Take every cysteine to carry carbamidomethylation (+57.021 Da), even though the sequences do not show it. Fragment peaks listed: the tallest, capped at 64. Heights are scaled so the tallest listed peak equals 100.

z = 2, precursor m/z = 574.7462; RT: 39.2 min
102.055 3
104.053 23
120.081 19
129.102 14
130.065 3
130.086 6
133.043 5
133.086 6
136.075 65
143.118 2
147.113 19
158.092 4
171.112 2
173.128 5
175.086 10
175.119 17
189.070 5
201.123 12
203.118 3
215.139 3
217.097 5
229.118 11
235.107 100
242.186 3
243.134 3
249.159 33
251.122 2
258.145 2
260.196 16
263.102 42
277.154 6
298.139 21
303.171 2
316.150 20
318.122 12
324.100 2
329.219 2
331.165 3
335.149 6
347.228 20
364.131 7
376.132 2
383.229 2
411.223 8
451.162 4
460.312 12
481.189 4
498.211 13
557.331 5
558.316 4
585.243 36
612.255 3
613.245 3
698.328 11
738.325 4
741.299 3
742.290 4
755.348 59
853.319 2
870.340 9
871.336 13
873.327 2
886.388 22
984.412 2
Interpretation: DFMGLSYCR [0.99]
Monoisotopic mass: 1147.4791 Da | Error: -1.0 ppm | Intensity explained: 62% | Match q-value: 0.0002 | Precursor neutral mass: 1147.478 Da
Peak assignments: y1+ at 175.119 | y2+ at 335.149 | y3+ at 498.211 | y4+ at 585.243 | y5+ at 698.328 | y6+ at 755.348 | y7+ at 886.388 | b2+ at 263.102 | b4+ at 451.162 | y1-NH3+ at 158.092 | y2-NH3+ at 318.122 | y3-NH3+ at 481.189 | y6-NH3+ at 738.325 | b3-H2O+ at 376.132 | a2+ at 235.107 | internal GL-CO at 143.118 | internal GL at 171.112 | internal LS-CO at 173.128 | internal MG at 189.070 | internal LS at 201.123 | internal GLS at 258.145 | internal YC at 324.100 | Imm-M at 104.053 | Imm-F at 120.081 | Imm-C(cam) at 133.043 | Imm-Y at 136.075

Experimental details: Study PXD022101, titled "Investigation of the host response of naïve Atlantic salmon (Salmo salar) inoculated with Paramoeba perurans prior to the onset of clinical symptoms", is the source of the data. The sample is from Salmo salar. Naive Atlantic salmon were challenged with the amoeba Paramoeba perurans, the cause of amoebic gill disease, and gill and serum were sampled from unchallenged controls and at 2, 3, 4, 7, 9, 11 and 14 days post-inoculation (four fish per timepoint). Label-free proteomics compared each timepoint with naive controls to characterise the early host immune response. This deposit holds serum runs only. The sample: material: blood serum. Protease for the digest: trypsin. The spectra come from Q Exactive, and fragmentation was by HCD.